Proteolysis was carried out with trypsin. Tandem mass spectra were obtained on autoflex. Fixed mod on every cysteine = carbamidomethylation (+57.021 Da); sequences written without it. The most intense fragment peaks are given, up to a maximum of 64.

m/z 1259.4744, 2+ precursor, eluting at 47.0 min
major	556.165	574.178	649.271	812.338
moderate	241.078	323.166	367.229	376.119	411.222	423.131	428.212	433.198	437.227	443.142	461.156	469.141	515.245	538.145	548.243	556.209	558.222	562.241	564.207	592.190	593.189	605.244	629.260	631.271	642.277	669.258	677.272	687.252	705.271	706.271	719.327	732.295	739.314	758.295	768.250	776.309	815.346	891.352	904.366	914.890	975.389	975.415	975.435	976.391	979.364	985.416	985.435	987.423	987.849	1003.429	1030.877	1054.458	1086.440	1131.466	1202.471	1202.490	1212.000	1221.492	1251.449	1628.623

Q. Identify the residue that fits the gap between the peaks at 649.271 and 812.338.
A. Peak-to-peak difference 163.067; matches tyrosine (Y), residue mass 163.063.

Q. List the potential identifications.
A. EMDESLANLS(ph)EDEYYSEEER - confident

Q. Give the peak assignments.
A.
b3: 376.119
y3: 433.198
y4: 562.241
b5-H2O: 574.178
b5: 592.190
y5-H2O: 631.271
y5: 649.271
b6-H2O: 687.252
b6: 705.271
b7-H2O: 758.295
b7: 776.309
y6: 812.338
y15-H3PO4++: 914.890
y7: 975.415
a9: 975.435
b9-H2O: 985.435
b9: 1003.429
y8-H2O: 1086.440
y9-NH3: 1202.471
y12: 1628.623

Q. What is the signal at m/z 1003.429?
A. m/z 1003.429 is assigned as b9, that is, the first 9 residues (EMDESLANL), charge 1+.

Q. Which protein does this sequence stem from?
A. Lysine-specific histone demethylase 1A (KDM1A, O60341), residues 122 to 141.